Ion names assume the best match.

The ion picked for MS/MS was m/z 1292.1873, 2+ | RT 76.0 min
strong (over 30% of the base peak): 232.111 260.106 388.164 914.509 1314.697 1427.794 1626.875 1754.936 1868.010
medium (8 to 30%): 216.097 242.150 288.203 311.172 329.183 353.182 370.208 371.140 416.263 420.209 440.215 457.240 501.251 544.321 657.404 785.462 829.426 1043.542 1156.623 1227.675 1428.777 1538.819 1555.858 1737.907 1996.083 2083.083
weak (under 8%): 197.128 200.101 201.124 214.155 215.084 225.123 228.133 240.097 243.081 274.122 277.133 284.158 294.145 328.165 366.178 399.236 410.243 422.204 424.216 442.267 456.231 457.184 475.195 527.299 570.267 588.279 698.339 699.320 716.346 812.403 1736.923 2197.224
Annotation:
388.16 b3
1314.70 y11
232.11 a2
1754.94 y15
1626.88 y14
260.11 b2
1868.01 y16
1427.79 y12
914.51 y7
1156.62 y9
1227.68 y10
1555.86 y13
1043.54 y8
501.25 b4
1737.91 y15-NH3
785.46 y6
242.15 int(QL)
2083.08 y18
216.10 int(SQ)
329.18 int(QLS)
311.17 int(QLS-H2O)
1538.82 y13-NH3
544.32 y4
416.26 y3
657.40 y5
1996.08 y17
457.24 int(QLSQ)
288.20 y2
829.43 b7
371.14 b3-NH3
370.21 int(QIQ)
588.28 b5
1736.92 y15-H2O
716.35 b6
812.40 b7-NH3
698.34 b6-H2O
570.27 b5-H2O
214.16 int(QL-CO)
699.32 b6-NH3
442.27 int(LSQI)
527.30 y4-NH3
399.24 y3-NH3
228.13 int(VQ)
200.10 int(QA)
201.12 int(LS)
Peptide: C(cam)VQLSQIQAQISALEEQLQQIR (almost certain, 99%)
Mods: carbamidomethylation on C1 | Formula: C109H187N33O37S | Monoisotopic mass: 2582.3486 Da | Mass error: +4.4 ppm | Matched intensity: 87% | Cleavages seen: 19 of 21 | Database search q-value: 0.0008 | From protein: Keratin, type I cytoskeletal 10 (KRT10, P13645) | Protein's organism: Homo sapiens | Termini: one end was not made by the enzyme | Order taken from the database: C1-V2, I21-R22

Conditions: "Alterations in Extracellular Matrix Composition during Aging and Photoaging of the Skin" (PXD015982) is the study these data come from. Derived from Homo sapiens. The digesting enzyme was trypsin. The instrument in this experiment was LTQ Orbitrap Velos.